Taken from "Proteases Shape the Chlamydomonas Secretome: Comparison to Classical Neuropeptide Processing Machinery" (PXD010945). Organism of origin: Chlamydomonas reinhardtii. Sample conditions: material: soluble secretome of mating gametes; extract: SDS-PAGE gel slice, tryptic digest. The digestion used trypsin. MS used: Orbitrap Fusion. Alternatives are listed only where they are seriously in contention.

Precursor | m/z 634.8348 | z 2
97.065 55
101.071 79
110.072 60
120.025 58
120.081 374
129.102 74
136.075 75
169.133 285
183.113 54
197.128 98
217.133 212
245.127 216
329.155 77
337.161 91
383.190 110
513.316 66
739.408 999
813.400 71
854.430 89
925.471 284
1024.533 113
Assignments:
y4	513.316
y6	739.408
y7	854.430
y8	925.471
y9	1024.533
b2	245.127
a2	217.133
int PV-CO	169.133
int PV	197.128
int PVAD	383.190
immonium Q	101.071
immonium F	120.081
What it could be:
1) FPVADPELQPR 99%
Modified residues: none
Cleavages seen: 5 of 10
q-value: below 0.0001
Precursor neutral mass: 1267.655 Da
Order not shown by the fragments: F1-P2, P6-E7, L8-R11